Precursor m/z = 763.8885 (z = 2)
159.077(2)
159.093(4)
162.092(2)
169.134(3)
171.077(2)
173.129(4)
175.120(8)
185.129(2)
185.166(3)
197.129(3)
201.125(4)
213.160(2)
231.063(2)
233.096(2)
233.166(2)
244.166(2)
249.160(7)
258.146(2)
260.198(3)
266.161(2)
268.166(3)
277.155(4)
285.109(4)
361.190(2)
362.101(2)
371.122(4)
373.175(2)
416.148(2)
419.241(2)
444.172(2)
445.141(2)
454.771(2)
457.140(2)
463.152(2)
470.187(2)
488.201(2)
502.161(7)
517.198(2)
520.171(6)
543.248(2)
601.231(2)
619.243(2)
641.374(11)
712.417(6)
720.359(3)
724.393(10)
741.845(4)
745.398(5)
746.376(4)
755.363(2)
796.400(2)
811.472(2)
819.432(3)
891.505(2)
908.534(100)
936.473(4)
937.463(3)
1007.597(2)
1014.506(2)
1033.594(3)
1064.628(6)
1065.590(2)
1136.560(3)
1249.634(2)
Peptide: DDMTGVPVAPGVAAAR [99%]
Chemical formula: C64H107N19O22S | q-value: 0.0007
Annotation:
mz,ion
908.534,y10
641.374,y7
175.120,y1
502.161,b5-H2O
712.417,y8
1064.628,y12
520.171,b5
268.166,int(PVA)
169.134,int(VP-CO)
197.129,int(VP)
619.243,b6
891.505,y10-NH3
362.101,b3
159.077,int(TG)
454.771,y10++
463.152,b4
1007.597,y11
811.472,y9
755.363,precursor-NH3++
601.231,b6-H2O
231.063,b2
258.146,int(TGV)
445.141,b4-H2O
233.096,int(MT)

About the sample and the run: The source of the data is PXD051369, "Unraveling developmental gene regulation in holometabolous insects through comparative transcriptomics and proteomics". Species: Bombyx mori. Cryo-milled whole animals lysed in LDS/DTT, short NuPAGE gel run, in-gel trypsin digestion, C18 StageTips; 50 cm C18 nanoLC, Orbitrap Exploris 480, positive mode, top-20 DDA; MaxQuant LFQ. Conditions of this sample: material: whole animal; time: pupa, day 3 post-pupation; stage: pupa. Digested with trypsin. Data were collected with HCD fragmentation on Orbitrap Exploris 480.